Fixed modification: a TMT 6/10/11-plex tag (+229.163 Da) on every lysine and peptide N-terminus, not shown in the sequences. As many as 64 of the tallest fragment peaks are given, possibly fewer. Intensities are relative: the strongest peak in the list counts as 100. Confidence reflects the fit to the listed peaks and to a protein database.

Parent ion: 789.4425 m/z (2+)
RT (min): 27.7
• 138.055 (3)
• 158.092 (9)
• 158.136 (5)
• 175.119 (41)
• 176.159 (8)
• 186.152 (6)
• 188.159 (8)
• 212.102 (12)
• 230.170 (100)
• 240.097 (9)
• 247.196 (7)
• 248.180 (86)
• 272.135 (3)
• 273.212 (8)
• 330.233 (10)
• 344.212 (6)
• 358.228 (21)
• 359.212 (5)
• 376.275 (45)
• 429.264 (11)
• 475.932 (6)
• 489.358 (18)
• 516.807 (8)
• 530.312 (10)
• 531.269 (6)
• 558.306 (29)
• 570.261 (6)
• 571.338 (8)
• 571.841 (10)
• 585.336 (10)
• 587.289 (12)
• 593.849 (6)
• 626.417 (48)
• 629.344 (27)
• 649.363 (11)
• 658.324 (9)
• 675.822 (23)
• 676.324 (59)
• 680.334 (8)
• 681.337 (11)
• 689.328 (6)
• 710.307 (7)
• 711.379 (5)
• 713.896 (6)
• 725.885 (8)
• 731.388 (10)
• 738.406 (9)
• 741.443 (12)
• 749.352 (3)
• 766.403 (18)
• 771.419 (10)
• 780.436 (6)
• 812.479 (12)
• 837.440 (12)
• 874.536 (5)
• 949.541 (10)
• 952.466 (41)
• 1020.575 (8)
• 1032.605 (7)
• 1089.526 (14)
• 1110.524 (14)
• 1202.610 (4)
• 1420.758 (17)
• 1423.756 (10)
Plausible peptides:
1) QAEAHADHIK - 99%
Modified residues: only the fixed ones; Mass error: -1.4 ppm; Share of listed intensity explained: 47%; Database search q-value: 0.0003; Order not shown by the fragments: none
Fragment assignments:
• 138.055 (3) <?>
• 158.092 (9) <?>
• 158.136 (5) <?>
• 175.119 (41) <?>
• 176.159 (8) <?>
• 186.152 (6) <?>
• 188.159 (8) <?>
• 212.102 (12) <?>
• 230.170 (100) <intact tag>
• 240.097 (9) <?>
• 247.196 (7) <?>
• 248.180 (86) <?>
• 272.135 (3) <?>
• 273.212 (8) <?>
• 330.233 (10) <a1>
• 344.212 (6) <?>
• 358.228 (21) <b1>
• 359.212 (5) <?>
• 376.275 (45) <y1>
• 429.264 (11) <b2>
• 475.932 (6) <?>
• 489.358 (18) <y2>
• 516.807 (8) <?>
• 530.312 (10) <a3>
• 531.269 (6) <?>
• 558.306 (29) <b3>
• 570.261 (6) <?>
• 571.338 (8) <?>
• 571.841 (10) <?>
• 585.336 (10) <?>
• 587.289 (12) <?>
• 593.849 (6) <?>
• 626.417 (48) <y3>
• 629.344 (27) <b4>
• 649.363 (11) <?>
• 658.324 (9) <?>
• 675.822 (23) <?>
• 676.324 (59) <?>
• 680.334 (8) <?>
• 681.337 (11) <?>
• 689.328 (6) <?>
• 710.307 (7) <?>
• 711.379 (5) <?>
• 713.896 (6) <?>
• 725.885 (8) <?>
• 731.388 (10) <?>
• 738.406 (9) <a5>
• 741.443 (12) <y4>
• 749.352 (3) <?>
• 766.403 (18) <b5>
• 771.419 (10) <?>
• 780.436 (6) <p-H2O++>
• 812.479 (12) <y5>
• 837.440 (12) <b6>
• 874.536 (5) <?>
• 949.541 (10) <y6>
• 952.466 (41) <b7>
• 1020.575 (8) <y7>
• 1032.605 (7) <?>
• 1089.526 (14) <b8>
• 1110.524 (14) <?>
• 1202.610 (4) <b9>
• 1420.758 (17) <?>
• 1423.756 (10) <?>

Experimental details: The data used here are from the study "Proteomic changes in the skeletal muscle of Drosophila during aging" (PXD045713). The sample was taken from Drosophila melanogaster. Sample conditions: run type: fraction series; strain: w1118; material: thorax (skeletal muscle), male; mixed conditions: age 1 week and 8 weeks; fraction: 4. The digesting enzyme was trypsin. Setup: Orbitrap Fusion, HCD.